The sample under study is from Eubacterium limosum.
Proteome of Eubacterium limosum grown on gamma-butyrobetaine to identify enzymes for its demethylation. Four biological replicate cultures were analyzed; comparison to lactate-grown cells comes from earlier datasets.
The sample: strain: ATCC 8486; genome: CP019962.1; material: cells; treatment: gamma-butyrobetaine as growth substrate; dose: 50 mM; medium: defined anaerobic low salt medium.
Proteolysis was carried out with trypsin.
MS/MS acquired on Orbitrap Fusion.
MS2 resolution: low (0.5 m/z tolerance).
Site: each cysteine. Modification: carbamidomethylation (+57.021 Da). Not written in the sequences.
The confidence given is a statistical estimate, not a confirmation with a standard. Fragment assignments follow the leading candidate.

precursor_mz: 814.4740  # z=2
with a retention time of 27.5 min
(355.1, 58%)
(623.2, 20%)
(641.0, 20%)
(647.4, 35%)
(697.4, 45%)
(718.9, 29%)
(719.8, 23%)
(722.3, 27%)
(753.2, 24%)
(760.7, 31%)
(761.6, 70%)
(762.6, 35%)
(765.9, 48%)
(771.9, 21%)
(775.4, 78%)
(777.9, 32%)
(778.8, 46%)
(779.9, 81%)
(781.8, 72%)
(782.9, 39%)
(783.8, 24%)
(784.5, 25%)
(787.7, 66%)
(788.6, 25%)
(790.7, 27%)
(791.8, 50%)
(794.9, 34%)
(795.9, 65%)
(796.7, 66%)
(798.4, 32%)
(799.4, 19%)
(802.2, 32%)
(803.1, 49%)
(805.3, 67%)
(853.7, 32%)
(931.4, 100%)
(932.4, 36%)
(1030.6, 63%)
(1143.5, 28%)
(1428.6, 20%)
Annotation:
m/z 647.4: y7
m/z 775.4: y9 +GA
m/z 931.4: y11 +GV
m/z 1030.6: y12 +V
m/z 1143.5: y13 +L
m/z 697.4: b7
m/z 355.1: b4-NH3
m/z 805.3: prec-H2O^2
m/z 932.4: y11 isotope
Rank 1: AKGDILVGVGAGTGITAK
Reliability: 90%
Monoisotopic mass: 1626.9305 Da | Explained intensity: 30% | Protein: Phosphoenolpyruvate hydrolase family protein (B2M23_05605, A0AAC9QSX3) | Organism: Eubacterium limosum | Order not shown by the fragments: A1-I5, G8-V9, G10-A11, G12-K18